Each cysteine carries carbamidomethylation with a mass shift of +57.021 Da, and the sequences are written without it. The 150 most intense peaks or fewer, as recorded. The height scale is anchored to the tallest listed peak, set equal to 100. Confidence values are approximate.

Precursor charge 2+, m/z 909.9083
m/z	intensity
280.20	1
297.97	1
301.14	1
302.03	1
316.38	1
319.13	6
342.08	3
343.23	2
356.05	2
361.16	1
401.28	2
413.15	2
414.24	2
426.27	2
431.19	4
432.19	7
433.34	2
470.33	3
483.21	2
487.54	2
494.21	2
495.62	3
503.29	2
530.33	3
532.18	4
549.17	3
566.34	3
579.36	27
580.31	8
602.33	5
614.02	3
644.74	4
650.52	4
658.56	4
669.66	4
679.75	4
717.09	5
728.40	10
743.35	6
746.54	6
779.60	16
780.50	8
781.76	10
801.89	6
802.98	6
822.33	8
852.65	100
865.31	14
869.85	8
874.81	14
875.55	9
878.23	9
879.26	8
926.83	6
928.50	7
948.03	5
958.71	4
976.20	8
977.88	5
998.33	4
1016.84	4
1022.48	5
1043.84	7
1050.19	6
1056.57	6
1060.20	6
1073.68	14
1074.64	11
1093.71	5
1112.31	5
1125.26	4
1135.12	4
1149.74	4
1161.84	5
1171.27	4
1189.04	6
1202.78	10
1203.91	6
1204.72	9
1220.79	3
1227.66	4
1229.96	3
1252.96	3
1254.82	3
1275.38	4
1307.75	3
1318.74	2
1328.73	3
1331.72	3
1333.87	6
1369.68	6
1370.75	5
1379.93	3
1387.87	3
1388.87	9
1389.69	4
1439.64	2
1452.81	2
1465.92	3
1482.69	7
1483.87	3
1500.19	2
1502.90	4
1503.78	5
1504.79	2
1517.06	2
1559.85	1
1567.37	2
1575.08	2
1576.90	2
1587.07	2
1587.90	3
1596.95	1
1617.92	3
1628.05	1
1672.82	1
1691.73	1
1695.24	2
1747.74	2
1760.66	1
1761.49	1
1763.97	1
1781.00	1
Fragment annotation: 579.36 is y5, 779.60 is y7 +SL, 1073.68 is y9 +FM(+15.99), 1202.78 is y10 +E, 1331.72 is y11 +E, 1388.87 is y12 +G, 1503.78 is y13 +D, 431.19 is b4, 746.54 is b7 +GEE, 1387.87 is b12, 1056.57 is y9-17, 470.33 is b5-18, 728.40 is b7-18, 875.55 is b8-18, 1022.48 is b9-18, 1369.68 is b12-18, 1482.69 is b13-18, 580.31 is y5+i, 780.50 is y7+i, 1074.64 is y9+i, 1203.91 is y10+i, 1389.69 is y12+i, 1483.87 is b13-18+i, 1504.79 is y13+i
Candidate peptides:
  ESVDGEEFM(+15.99)SLFIDGK | 0.99
Modified residues: oxidation on M9 | Molecular formula: C79H119N17O30S | Precursor error: -0.5 ppm | Cleavages seen: 8 of 15

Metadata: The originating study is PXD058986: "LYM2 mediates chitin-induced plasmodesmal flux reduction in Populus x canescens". The analysed material came from Populus tremula x Populus alba. Leaf extract chitin magnetic-bead pull-down, SDS-PAGE, excised gel region in-gel trypsin digest, C18 stage tip; nanoLC on Acclaim PepMap RSLC, Orbitrap Velos Pro, data-dependent top15 CID in ion trap (MaxQuant peak lists). The sample: strain: INRA 717-1B4; material: leaf; extract: chitin bead affinity pull-down, SDS-PAGE gel slice in-gel tryptic digest. For digestion, trypsin was used. Instrument: LTQ Orbitrap Velos. Fragment tolerance: 0.5 m/z.